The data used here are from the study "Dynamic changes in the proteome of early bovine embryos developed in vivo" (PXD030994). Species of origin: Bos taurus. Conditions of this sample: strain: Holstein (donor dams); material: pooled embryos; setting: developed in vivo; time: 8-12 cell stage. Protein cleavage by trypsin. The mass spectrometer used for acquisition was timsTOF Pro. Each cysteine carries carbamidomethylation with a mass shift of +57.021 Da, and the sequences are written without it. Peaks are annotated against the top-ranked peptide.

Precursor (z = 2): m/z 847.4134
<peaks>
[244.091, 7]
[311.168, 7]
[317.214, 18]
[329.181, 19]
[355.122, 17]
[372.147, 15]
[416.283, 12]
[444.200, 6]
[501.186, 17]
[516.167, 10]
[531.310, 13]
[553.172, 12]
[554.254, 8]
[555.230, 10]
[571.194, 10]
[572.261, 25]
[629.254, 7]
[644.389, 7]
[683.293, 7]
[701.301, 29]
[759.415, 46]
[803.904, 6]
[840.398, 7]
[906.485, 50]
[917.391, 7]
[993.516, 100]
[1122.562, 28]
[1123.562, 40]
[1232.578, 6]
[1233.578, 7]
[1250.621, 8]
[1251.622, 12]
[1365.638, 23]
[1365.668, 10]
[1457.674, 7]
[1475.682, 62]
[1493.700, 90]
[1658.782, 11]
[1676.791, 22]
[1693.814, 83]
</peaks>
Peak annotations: y3 +AVK at 317.214 | y4 +V at 416.283 | y5 +D at 531.310 | y6 +L at 644.389 | y7 +D at 759.415 | y8 +F at 906.485 | y9 +S at 993.516 | y10 +E at 1122.562 | y11 +Q at 1250.621 | y12 +D at 1365.668 | y13 +Q at 1493.700 | y14 2+ +I at 803.904 | b3 +SIQ at 329.181 | b4 +D at 444.200 | b5 +Q at 572.261 | b6 +E at 701.301 | y11-NH3 at 1233.578 | y13-H2O at 1475.682 | b3-H2O at 311.168 | b5-H2O at 554.254 | b5-NH3 at 555.230 | b6-H2O at 683.293 | b8-H2O at 917.391 | prec at 1693.814 | int(QD) at 244.091 | int(QDQ) at 372.147 | int(QDQE) at 501.186 | y11 13C at 1251.622
Potential peptides:
- SIQDQESFDLDVAVK (prob. 0.99)
PTMs: none
Molecular formula: C73H116N18O28
Precursor error: -5.0 ppm
Backbone bonds with an ion: 12 of 14
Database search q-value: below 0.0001
Protein's organism: Bos taurus
Order taken from the database: A13-K15